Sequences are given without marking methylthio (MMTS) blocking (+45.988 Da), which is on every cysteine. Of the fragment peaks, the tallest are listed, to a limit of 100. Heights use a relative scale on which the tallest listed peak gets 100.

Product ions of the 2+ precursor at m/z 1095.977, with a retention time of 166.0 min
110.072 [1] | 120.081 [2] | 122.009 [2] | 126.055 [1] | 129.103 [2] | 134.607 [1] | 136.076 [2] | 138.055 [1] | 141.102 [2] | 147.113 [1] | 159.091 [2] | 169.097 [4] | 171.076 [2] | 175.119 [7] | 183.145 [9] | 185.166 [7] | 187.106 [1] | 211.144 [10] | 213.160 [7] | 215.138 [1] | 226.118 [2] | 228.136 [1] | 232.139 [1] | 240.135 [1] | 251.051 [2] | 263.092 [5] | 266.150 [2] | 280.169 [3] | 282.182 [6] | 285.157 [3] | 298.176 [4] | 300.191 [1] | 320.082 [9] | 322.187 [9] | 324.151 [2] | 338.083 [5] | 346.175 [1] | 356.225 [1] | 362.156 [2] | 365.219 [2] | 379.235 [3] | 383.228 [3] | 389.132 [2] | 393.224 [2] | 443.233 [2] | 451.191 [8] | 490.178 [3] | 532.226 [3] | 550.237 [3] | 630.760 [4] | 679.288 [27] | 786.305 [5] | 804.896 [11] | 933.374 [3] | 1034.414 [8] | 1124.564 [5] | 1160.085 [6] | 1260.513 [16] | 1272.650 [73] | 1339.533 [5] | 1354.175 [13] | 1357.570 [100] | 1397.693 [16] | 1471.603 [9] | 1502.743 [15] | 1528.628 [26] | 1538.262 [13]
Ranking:
- IVSTCLGNPPETFCWEFR - very strong
Mods: only the fixed ones; Elemental formula: C97H143N23O27S4; Explained intensity: 51%; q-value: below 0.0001; Protein: Bleomycin hydrolase (BLMH, P87362); Position in protein: 219-236; Organism: Gallus gallus; Order not fixed by the main ion series: I1-V2, T4-C5, P10-E11, C14-E16
Peak annotations: {"y10+": 1357.570, "y10++": 679.288, "y12+": 1528.628, "y9+": 1260.513, "y11+": 1471.603, "y2+": 322.187, "y7+": 1034.414, "a2+": 185.166, "y1+": 175.119, "b2+": 213.160, "b3-H2O+": 282.182, "int. STC": 338.083, "y5+": 786.305, "int. VS-H2O": 169.097, "y9++": 630.760, "b5-H2O+": 532.226, "b5+": 550.237, "int. LGN": 285.157, "y6+": 933.374, "b4-H2O+": 383.228, "F immonium": 120.081, "W immonium": 159.091, "int. TC": 251.051, "b3+": 300.191, "int. VS": 187.106}

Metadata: The sample under study is from Gallus gallus. Conditions of this sample: strain: specific-pathogen-free White Leghorn; material: spleen; time: 4 days post-infection. The sample was digested using trypsin. The data come from Q Exactive.